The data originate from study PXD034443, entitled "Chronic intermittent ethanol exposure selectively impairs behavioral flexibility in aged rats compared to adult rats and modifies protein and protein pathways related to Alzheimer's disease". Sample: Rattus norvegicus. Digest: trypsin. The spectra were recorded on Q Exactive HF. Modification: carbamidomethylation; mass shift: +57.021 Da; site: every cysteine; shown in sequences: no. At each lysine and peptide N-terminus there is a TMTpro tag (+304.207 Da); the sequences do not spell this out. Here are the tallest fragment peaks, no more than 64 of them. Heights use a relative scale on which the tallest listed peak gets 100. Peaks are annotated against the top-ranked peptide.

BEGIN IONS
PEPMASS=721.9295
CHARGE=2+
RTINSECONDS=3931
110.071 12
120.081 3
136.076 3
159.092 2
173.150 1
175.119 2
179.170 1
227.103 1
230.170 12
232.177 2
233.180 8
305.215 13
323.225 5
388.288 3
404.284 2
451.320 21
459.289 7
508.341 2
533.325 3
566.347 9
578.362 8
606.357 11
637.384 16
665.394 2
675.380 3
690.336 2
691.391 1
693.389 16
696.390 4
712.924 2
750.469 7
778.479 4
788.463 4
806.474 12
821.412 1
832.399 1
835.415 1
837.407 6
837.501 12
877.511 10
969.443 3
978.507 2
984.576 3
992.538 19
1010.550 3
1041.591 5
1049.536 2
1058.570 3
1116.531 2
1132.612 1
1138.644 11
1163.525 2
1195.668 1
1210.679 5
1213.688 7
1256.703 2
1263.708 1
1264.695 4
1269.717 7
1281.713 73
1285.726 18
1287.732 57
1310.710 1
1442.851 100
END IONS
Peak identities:
y1 +K	451.320
y2 +D	566.347
y3 +A	637.384
y4 +I	750.469
y5 +S	837.501
y6 +F	984.576
y7 +G	1041.591
b2 +PG	459.289
b3 +F	606.357
b4 +S	693.389
b5 +I	806.474
b6 +A	877.511
b7 +D	992.538
b4-H2O	675.380
b5-H2O	788.463
a3	578.362
a4	665.394
a5	778.479
parent-H2O++	712.924
parent	1442.851
imm. F	120.081
tag ion	305.215
Assignment: PGFSIADK - 99%
PTMs: only the fixed ones | Chemical formula: C54[13C]14H109N11[15N]4O18 | Monoisotopic mass: 1441.8426 Da | Share of listed intensity explained: 50% | Bonds covered: 7 of 7 | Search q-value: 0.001 | Source protein: Large ribosomal subunit protein uL5 (Rpl11, P62914) | Location: 137-144 | Taxon: Rattus norvegicus | Neutral mass: 1441.844 Da | Order taken from the database: none